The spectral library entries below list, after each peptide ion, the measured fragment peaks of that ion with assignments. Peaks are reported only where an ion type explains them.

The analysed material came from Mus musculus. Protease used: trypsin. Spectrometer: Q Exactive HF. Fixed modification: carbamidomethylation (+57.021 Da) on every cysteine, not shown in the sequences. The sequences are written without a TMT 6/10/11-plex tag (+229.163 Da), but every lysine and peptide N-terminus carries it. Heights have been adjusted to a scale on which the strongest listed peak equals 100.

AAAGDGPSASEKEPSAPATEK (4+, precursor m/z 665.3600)
141.102 31 internal AP-28
157.098 10 internal PS-28
167.082 18 internal PS-18
169.097 28 internal AP
185.092 8 internal PS
230.171 100 whole tag
270.145 6 internal PAT
273.213 12 a1
301.207 23 b1
330.201 5 y4-18(2+)
344.250 9 a2
372.245 26 b2
376.276 67 y1
378.727 15 y5-18(2+)
387.732 15 y5(2+)
443.283 26 b3
487.308 21 y2-18
500.304 21 b4
505.320 33 y2
574.342 9 internal SEK
588.357 5 y3-18
606.368 72 y3
615.331 89 b5
654.340 7 b6-18
659.395 11 y4-18
672.353 79 b6
677.405 47 y4
703.384 14 internal SEKE
750.911 14 b12(2+)
756.445 8 y5-18
774.460 51 y5
806.423 6 b13-18(2+)
815.431 20 b13(2+)
838.428 12 b8-18
856.438 10 b8
866.479 5 y12(2+)
907.472 10 b15(2+)
927.469 4 b9
1029.584 11 y8
Posterior probability: 0.99

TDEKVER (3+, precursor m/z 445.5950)
102.056 14 immonium E
112.087 13 immonium R-17
158.093 21 y1-17
175.119 100 y1
230.171 87 whole tag
287.135 4 y2-17
303.223 3 a1
304.161 3 y2
331.218 14 b1
380.747 5 y4(2+)
466.777 34 b4(2+)
502.781 3 y6(2+)
516.312 5 b5(2+)
575.290 15 b3
Posterior probability: 0.98